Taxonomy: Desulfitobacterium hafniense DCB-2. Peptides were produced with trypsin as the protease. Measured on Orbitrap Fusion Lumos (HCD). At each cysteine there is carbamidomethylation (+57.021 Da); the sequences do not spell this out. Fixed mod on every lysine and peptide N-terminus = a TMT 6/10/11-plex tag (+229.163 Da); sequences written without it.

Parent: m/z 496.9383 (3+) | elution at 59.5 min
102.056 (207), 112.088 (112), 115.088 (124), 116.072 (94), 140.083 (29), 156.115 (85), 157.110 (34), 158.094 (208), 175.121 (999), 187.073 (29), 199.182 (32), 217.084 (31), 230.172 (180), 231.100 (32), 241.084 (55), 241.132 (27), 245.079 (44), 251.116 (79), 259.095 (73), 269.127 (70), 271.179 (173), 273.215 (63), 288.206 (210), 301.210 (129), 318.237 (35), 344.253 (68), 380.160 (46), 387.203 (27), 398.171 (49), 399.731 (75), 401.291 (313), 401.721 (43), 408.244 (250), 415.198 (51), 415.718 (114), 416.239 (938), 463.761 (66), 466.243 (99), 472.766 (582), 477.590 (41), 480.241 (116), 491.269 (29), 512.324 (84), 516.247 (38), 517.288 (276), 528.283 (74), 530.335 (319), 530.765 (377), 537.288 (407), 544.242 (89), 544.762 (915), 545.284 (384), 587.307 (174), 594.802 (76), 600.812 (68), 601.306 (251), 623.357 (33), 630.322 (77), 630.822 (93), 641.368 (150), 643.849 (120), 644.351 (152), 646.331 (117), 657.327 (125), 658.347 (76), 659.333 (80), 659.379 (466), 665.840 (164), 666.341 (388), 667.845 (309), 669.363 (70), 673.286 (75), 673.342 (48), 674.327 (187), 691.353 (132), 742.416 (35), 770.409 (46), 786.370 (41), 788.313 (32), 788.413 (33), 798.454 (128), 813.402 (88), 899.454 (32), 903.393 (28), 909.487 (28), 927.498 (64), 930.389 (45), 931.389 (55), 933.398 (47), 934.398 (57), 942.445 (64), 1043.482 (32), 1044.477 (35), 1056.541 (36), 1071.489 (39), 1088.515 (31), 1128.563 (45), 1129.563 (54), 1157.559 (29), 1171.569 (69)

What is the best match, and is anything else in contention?
ADEEREEILR 99%

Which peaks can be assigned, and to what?
imm E	102.06
imm R-NH3	112.09
y1-H2O	157.11
y1-NH3	158.09
y1	175.12
internal DE-CO	217.08
tag ion	230.17
internal EE-CO	231.10
internal EE-H2O	241.08
internal DE	245.08
internal EE	259.10
y2-NH3	271.18
a1	273.22
y2	288.21
b1	301.21
y6-NH3++	399.73
y3	401.29
y6++	408.24
internal EER	415.20
b5++	415.72
b2	416.24
y7-H2O++	463.76
y7++	472.77
b6++	480.24
y4-H2O	512.32
a3	517.29
y8-H2O++	528.28
y4	530.34
y8++	537.29
internal EERE	544.24
b7++	544.76
b3	545.28
y9++	594.80
b8++	601.31
y5-H2O	641.37
a4	646.33
y5	659.38
b4	674.33
y6-NH3	798.45
b5-NH3	813.40
y7-NH3	927.50
b6-NH3	942.45
y8-NH3	1056.54
b7-NH3	1071.49
b7	1088.52
y9-NH3	1171.57

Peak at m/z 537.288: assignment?
mz=537.288; ion=y8++; description=the last 8 residues (EEREEILR), charge 2+

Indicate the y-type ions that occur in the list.
y1, y2, y3, y4, y5, y6, y7, y8 and y9.